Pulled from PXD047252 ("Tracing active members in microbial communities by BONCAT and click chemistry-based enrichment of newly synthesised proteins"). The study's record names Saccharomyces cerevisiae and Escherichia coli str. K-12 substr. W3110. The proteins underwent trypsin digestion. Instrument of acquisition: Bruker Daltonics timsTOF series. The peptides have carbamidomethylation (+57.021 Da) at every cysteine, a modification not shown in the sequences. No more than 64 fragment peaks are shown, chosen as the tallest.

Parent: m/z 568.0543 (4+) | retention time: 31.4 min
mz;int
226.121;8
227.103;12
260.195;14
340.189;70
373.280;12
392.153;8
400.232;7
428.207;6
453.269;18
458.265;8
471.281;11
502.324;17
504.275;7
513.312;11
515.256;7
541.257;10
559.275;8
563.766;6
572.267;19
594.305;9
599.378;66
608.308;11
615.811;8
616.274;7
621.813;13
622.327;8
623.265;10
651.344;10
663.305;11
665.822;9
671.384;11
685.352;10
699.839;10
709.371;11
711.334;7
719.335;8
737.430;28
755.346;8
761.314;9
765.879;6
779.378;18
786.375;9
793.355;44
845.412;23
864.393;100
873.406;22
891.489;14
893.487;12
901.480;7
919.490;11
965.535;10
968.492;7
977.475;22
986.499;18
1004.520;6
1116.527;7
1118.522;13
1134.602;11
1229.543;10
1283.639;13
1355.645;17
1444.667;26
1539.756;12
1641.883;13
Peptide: LSKEYDHIKDVNDLPELLK
Posterior probability: 0.90
Other candidates: none found
Molecular formula: C102H165N25O33
Monoisotopic mass: 2268.2002 Da
Bonds covered: 8 of 18
Labelled peaks: {"260.195": "y2", "373.280": "y3", "502.324": "y4", "599.378": "y5", "458.265": "b4", "873.406": "b7", "986.499": "b8", "779.378": "b13++", "719.335": "b6-NH3", "428.207": "b7-H2O++", "968.492": "b8-H2O", "1539.756": "b13-H2O", "845.412": "a7", "340.189": "int. LPE", "453.269": "int. LPEL"}